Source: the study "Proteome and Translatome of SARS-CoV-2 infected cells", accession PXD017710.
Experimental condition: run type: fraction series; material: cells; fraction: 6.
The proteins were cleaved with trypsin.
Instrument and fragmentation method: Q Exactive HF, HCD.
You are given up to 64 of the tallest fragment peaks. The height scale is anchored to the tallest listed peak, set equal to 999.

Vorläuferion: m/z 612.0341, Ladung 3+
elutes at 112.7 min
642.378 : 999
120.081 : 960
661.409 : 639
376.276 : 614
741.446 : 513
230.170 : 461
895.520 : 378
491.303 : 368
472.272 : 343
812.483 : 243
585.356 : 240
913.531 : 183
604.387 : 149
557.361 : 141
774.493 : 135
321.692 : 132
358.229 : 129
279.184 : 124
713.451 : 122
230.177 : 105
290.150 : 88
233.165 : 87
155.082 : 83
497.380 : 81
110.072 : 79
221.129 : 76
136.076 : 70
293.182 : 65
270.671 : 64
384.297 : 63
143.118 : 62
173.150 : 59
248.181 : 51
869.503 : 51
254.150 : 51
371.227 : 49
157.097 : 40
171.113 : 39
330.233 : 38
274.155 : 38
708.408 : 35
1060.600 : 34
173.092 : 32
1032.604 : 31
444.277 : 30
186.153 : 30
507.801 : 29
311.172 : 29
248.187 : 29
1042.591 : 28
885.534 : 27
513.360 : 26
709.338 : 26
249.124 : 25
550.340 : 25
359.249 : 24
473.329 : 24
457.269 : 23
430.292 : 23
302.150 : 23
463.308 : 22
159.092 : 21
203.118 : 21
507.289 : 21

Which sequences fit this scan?
[+229.1629]-QNIGVATFIGLDK[+229.1629]
Chance of being right: 99%
Runners-up: none

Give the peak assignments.
120.081 -> immonium F, 143.118 -> internal IG-CO, 155.082 -> internal AT-H2O, 157.097 -> internal GV, 171.113 -> internal IG, 173.092 -> internal AT, 221.129 -> internal TF-CO, 230.170 -> whole tag, 249.124 -> internal TF, 330.233 -> a1+, 358.229 -> b1+, 359.249 -> y1-NH3+, 376.276 -> y1+, 444.277 -> a2+, 472.272 -> b2+, 491.303 -> y2+, 557.361 -> a3+, 585.356 -> b3+, 604.387 -> y3+, 642.378 -> b4+, 661.409 -> y4+, 713.451 -> a5+, 741.446 -> b5+, 774.493 -> y5+, 812.483 -> b6+, 885.534 -> a7+, 895.520 -> b7-H2O+, 913.531 -> b7+, 1032.604 -> a8+, 1042.591 -> b8-H2O+, 1060.600 -> b8+

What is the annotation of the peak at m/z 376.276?
The ion y1+ gives the peak at m/z 376.276; it corresponds to the last residue (K), charge 1+.

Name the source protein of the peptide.
Structural maintenance of chromosomes protein 4 (SMC4, Q9NTJ3), residues 661 to 673.

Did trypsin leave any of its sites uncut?
None.

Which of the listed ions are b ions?
b1, b2, b3, b4, b5, b6, b7 and b8.